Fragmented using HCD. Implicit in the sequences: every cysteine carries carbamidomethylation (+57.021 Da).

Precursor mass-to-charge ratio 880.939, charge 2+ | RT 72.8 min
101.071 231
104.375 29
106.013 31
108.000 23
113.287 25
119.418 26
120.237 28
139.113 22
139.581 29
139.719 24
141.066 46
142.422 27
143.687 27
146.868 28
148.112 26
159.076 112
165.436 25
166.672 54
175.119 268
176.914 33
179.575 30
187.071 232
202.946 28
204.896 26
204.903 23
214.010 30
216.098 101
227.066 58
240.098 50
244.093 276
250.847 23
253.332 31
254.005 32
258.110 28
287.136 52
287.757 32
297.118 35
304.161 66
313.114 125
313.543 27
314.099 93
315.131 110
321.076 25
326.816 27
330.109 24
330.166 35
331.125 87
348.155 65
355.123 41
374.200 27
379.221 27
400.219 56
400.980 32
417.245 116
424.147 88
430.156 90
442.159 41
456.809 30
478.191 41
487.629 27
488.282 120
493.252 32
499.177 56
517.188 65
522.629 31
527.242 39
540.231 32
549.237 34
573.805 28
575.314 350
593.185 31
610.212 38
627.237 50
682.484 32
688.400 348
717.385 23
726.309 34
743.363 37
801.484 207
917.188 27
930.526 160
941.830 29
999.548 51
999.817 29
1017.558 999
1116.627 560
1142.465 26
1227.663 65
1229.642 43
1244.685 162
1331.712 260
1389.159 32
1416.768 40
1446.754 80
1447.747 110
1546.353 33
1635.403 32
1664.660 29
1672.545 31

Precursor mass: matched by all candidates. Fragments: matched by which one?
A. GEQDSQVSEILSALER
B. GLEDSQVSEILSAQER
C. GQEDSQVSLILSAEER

A, namely GEQDSQVSEILSALER. Count of matched b and y ions: 17 for A, 2 for B and 11 for C.

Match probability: 99%
Fragment annotation: 175.119 y1 +R, 304.161 y2 +E, 417.245 y3 +L, 488.282 y4 +A, 575.314 y5 +S, 688.400 y6 +L, 801.484 y7 +I, 930.526 y8 +E, 1017.558 y9 +S, 1116.627 y10 +V, 1244.685 y11 +Q, 1331.712 y12 +S, 1446.754 y13 +D, 187.071 b2 +GE, 315.131 b3 +Q, 430.156 b4 +D, 517.188 b5 +S, 400.219 y3-NH3, 999.548 y9-H2O, 1227.663 y11-NH3, 297.118 b3-H2O, 499.177 b5-H2O, 627.237 b6-H2O, 726.309 b7-H2O, 159.076 a2, 287.136 a3, 216.098 int SQ, 240.098 int EQ-H2O, 244.093 int QD, 258.110 int EQ, 313.114 int QDS-H2O, 330.166 int SEI, 331.125 int QDS, 101.071 Q immonium, 1447.747 y13 isotope